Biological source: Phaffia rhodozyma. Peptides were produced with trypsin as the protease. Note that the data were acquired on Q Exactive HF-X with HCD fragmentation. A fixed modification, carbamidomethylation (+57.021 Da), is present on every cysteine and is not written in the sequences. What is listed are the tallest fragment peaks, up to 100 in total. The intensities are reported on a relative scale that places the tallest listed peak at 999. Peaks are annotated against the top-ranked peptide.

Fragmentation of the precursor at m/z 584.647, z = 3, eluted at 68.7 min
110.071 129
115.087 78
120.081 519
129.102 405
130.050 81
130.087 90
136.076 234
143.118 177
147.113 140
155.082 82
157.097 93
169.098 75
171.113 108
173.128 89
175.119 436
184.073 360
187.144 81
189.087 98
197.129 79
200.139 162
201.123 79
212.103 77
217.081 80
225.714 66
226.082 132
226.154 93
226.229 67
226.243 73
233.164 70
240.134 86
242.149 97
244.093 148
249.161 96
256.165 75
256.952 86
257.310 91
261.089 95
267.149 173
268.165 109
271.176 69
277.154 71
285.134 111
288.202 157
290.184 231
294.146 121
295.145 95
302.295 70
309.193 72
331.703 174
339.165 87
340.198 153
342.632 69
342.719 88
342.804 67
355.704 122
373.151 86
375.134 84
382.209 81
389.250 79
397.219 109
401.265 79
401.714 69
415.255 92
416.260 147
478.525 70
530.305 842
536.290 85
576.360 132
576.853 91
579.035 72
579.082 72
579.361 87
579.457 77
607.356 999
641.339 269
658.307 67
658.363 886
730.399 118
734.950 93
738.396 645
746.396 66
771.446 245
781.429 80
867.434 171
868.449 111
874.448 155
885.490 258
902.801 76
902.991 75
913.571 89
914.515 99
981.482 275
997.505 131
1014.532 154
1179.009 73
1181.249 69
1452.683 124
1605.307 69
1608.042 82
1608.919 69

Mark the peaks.
155.082,int(GP)
175.119,y1
226.082,int(EN-H2O)
242.149,int(LQ)
244.093,int(EN)
261.089,int(ME)
268.165,int(GPL)
271.176,y2-NH3
288.202,y2
340.198,b2
375.134,int(MEN)
397.219,b3
416.260,y3
530.305,y4
579.361,a5
607.356,b5
641.339,y5-NH3
658.363,y5
738.396,b6
771.446,y6
867.434,b7
885.490,y7
981.482,b8
997.505,y8-NH3
1014.532,y8

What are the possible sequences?
1. PK(gg)GPLMENLQNQLR	near certain

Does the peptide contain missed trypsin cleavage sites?
It has none.